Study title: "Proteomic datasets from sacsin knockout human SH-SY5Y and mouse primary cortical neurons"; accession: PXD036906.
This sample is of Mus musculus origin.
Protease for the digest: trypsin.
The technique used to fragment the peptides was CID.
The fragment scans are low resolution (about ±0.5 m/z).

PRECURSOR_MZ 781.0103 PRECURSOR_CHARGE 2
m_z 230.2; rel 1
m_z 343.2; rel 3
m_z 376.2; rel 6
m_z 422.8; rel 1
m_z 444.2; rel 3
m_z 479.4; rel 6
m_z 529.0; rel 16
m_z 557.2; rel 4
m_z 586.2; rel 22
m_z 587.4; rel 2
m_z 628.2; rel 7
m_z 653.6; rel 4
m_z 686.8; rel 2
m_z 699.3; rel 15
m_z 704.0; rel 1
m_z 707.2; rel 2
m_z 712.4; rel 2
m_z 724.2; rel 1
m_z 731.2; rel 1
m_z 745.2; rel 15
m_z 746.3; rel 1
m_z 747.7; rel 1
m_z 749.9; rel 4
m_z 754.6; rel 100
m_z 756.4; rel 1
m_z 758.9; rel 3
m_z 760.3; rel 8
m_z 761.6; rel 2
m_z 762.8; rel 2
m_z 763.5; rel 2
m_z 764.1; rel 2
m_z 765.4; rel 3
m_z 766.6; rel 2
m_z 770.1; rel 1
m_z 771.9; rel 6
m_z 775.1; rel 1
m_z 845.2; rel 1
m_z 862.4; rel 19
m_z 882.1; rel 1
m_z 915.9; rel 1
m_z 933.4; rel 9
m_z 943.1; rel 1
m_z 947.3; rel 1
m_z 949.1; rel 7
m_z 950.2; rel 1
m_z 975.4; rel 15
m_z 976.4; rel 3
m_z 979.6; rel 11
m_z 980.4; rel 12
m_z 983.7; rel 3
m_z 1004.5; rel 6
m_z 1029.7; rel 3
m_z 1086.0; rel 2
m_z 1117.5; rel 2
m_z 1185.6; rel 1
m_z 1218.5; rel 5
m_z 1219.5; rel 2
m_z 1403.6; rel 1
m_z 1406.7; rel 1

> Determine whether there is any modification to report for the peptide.
Yes, the peptide has a TMT 6/10/11-plex tag on the N-terminus and a TMT 6/10/11-plex tag on K10.

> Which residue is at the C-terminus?
Lysine, i.e. K.

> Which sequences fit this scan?
[TMT6plex]-ITLAAYLPLK[TMT6plex] (prob. 99%)

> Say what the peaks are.
| m/z | ion |
|---|---|
| 586.2 | y(3) |
| 862.4 | y(5) or b(6) |
| 529.0 | a(3) |
| 975.4 | b(7) |
| 699.3 | y(4) or b(5) |
| 933.4 | y(6) |
| 628.2 | b(4) |
| 771.9 | p-18^2 |
| 376.2 | y(1) |
| 1004.5 | y(7) |
| 1218.5 | y(9) |
| 557.2 | b(3) |
| 343.2 | b(1) |
| 976.4 | b(7) isotope |
| 444.2 | b(2) |
| 1219.5 | y(9) isotope |

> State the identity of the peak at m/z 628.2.
m/z 628.2 corresponds to b(4), i.e. the first 4 residues (ITLA), charge 1+.

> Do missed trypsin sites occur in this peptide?
No, none.

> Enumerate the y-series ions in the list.
y1, y3, y6, y7 and y9.